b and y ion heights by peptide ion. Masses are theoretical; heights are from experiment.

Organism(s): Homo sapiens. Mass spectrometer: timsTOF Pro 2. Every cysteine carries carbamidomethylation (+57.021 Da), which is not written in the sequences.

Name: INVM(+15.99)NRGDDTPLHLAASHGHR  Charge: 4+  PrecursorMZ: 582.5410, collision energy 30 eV
(369.20; 19) = y3
(493.26; 67) = y9++
(506.26; 41) = y4
(593.29; 36) = y5
(664.33; 100) = y6
(671.82; 78) = b12++
(735.36; 57) = y7
(848.45; 17) = y8
(985.51; 56) = y9
(1031.46; 57) = b9
(1195.64; 16) = y11
(1229.56; 84) = b11

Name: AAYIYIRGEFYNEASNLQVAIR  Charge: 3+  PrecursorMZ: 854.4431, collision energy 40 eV
(288.20; 51) = y2
(359.24; 74) = y3
(458.31; 52) = y4
(586.37; 48) = y5
(607.83; 35) = y11++
(699.45; 44) = y6
(813.49; 57) = y7
(855.93; 100) = y15++
(900.53; 56) = y8
(971.56; 62) = y9
(1100.61; 12) = y10
(1214.65; 57) = y11
(1377.71; 33) = y12

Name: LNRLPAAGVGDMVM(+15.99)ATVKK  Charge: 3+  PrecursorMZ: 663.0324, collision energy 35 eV
(384.24; 60) = b3
(396.74; 46) = y7++
(397.24; 93) = b8++
(446.77; 98) = b9++
(462.26; 46) = y8++
(475.32; 14) = y4
(497.32; 33) = b4
(532.80; 17) = b11++
(546.36; 66) = y5
(548.28; 59) = y10++
(598.32; 29) = b12++
(665.41; 36) = b6
(693.40; 46) = y6
(736.45; 65) = b7
(792.46; 25) = y7
(793.47; 100) = b8
(802.43; 12) = y16++
(892.54; 16) = b9
(923.51; 31) = y8
(949.56; 14) = b10
(1038.53; 14) = y9
(1064.58; 52) = b11
(1095.55; 12) = y10
(1195.63; 77) = b12

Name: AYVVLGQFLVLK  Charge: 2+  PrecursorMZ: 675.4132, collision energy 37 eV
(235.11; 48) = b2
(260.20; 12) = y2
(334.18; 100) = b3
(359.27; 32) = y3
(433.24; 24) = b4
(472.35; 21) = y4
(546.33; 22) = b5
(603.35; 3) = b6
(619.42; 25) = y5
(731.41; 7) = b7
(747.48; 9) = y6
(804.50; 100) = y7
(878.48; 17) = b8
(917.58; 56) = y8
(991.56; 10) = b9
(1016.65; 34) = y9
(1115.72; 17) = y10

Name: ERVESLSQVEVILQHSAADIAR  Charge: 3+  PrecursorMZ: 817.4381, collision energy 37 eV
(359.24; 44) = y3
(420.72; 26) = y8++
(474.27; 36) = y4
(514.26; 44) = b4
(514.77; 29) = b9++
(545.30; 7) = y5
(579.29; 36) = b10++
(597.83; 15) = y11++
(616.34; 9) = y6
(628.83; 100) = b11++
(647.37; 15) = y12++
(685.37; 33) = b12++
(703.37; 10) = y7
(714.38; 39) = b6
(840.43; 8) = y8
(874.47; 8) = b15++
(917.99; 28) = b16++
(929.47; 45) = b8
(968.49; 17) = y9
(1028.54; 15) = b9
(1081.57; 23) = y10
(1103.08; 47) = b20++
(1138.60; 7) = b21++
(1157.58; 16) = b10
(1256.65; 9) = b11
(1369.73; 20) = b12
(1422.77; 28) = y13
(1482.82; 16) = b13
(1610.87; 17) = b14

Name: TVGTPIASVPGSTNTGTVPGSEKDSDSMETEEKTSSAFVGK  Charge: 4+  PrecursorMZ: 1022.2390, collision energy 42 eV
(258.14; 65) = b3
(359.19; 35) = b4
(450.27; 74) = y4
(527.28; 44) = y10++
(569.33; 68) = b6
(608.34; 32) = y6
(640.37; 12) = b7
(796.42; 39) = y8
(826.47; 73) = b9
(924.51; 13) = y9
(974.43; 100) = y18++
(1053.56; 26) = y10
(1103.00; 36) = y20++
(1223.55; 54) = y23++
(1282.66; 79) = b14
(1352.12; 27) = y26++
(1459.66; 50) = y28++
(1630.74; 61) = y32++
(1630.76; 70) = y15

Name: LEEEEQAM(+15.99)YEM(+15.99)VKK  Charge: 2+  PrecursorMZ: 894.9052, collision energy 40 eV
(243.13; 31) = b2
(372.18; 55) = b3
(501.22; 49) = b4
(630.26; 36) = b5
(758.32; 49) = b6
(1031.49; 42) = y8
(1159.55; 42) = y9
(1288.59; 26) = y10
(1417.63; 42) = y11
(1546.68; 100) = y12

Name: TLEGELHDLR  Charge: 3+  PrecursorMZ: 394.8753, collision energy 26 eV
(215.14; 24) = b2
(270.65; 60) = y4++
(288.20; 93) = y2
(401.20; 17) = b4
(403.23; 57) = y3
(420.22; 47) = y7++
(484.74; 34) = y8++
(530.25; 22) = b5
(540.29; 100) = y4
(541.29; 23) = y9++
(653.37; 34) = y5
(782.42; 18) = y6
(839.44; 22) = y7